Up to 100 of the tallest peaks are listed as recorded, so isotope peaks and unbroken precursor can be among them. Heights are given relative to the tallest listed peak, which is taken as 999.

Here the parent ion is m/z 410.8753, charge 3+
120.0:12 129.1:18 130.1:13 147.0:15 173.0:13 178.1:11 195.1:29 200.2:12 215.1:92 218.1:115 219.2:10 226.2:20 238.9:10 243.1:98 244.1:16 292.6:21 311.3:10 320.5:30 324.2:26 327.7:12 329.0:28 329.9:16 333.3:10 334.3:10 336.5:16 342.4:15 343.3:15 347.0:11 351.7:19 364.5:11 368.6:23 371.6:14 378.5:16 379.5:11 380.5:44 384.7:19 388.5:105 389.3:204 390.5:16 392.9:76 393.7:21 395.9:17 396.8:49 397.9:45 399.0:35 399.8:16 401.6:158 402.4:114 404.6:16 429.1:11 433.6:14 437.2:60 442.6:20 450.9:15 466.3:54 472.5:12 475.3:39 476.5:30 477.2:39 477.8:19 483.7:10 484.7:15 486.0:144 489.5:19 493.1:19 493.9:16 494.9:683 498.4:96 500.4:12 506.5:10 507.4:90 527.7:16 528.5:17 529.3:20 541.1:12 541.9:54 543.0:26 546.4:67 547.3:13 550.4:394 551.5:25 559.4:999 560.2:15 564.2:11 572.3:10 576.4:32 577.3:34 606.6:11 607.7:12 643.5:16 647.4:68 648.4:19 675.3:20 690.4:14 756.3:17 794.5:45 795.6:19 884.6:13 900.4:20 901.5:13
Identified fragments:
  218.1 y2 +AK
  475.3 y4 +QE
  546.4 y5 +A
  647.4 y6 +T
  794.5 y7 +F
  466.3 y8++ +H
  494.9 y9++ +G
  559.4 y10++ +E
  243.1 b2 +IE
  437.2 b4 +GH
  292.6 b5++ +F
  507.4 b9++
  486.0 y9-H2O++
  550.4 y10-H2O++
  498.4 b9-H2O++
  215.1 a2
  547.3 y5 isotope
  648.4 y6 isotope
  795.6 y7 isotope
First choice: IEGHFTAQEAK
Match probability: 0.99
PTMs: none | Elemental formula: C54H83N15O18 | Calculated mass: 1229.6041 Da | Precursor mass error: +0.0 ppm | Protein: Protein translocase subunit SecDF (secDF, O32047) | Protein's organism: Bacillus subtilis

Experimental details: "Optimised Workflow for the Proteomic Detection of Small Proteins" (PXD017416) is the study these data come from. Taxonomy: Bacillus subtilis subsp. subtilis str. 168. Recorded for this sample: strain: 168 trp+; material: cells; extract: Lys-C digest; method: LTQ Orbitrap Elite, CID. Peptides were fragmented with CID. Expect fragment mass errors of up to 0.5 m/z.